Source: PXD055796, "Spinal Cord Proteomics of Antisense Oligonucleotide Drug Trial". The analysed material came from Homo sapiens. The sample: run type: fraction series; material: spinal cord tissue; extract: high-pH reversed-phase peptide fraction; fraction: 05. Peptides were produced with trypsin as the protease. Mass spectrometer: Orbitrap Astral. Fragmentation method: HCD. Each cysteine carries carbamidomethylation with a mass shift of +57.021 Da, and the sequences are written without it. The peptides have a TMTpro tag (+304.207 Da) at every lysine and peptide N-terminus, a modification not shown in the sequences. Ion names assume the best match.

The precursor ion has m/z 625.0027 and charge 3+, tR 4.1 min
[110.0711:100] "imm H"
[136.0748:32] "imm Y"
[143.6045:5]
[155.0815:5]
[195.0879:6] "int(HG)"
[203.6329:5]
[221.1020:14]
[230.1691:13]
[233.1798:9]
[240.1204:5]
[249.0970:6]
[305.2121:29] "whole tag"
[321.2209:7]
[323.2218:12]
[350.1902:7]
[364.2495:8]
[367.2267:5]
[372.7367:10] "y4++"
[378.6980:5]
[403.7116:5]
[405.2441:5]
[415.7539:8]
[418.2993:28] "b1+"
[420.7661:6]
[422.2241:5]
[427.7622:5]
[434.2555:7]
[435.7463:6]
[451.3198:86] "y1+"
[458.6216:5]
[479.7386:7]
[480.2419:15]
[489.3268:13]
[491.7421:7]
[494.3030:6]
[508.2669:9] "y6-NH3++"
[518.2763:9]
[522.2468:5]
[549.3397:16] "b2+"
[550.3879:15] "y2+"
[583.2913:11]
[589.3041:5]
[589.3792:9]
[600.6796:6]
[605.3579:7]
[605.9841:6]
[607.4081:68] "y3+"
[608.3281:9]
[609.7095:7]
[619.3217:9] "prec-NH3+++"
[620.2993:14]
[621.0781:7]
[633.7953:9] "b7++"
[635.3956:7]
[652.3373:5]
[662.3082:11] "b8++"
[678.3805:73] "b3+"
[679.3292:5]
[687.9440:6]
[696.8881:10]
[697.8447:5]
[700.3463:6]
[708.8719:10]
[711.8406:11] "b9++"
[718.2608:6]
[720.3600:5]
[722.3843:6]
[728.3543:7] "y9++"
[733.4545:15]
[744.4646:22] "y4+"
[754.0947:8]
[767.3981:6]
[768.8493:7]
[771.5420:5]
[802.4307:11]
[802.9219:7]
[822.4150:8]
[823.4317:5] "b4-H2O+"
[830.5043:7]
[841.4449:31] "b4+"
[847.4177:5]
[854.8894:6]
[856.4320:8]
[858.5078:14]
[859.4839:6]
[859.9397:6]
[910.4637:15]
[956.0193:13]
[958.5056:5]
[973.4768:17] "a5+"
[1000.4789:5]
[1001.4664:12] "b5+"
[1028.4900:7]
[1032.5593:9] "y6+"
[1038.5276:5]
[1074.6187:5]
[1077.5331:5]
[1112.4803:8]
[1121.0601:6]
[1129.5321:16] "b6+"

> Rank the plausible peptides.
LMEYCQHGVK
Chance of being right: 0.99

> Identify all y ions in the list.
y1, y2, y3, y4, y6 and y9.

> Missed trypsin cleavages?
Zero.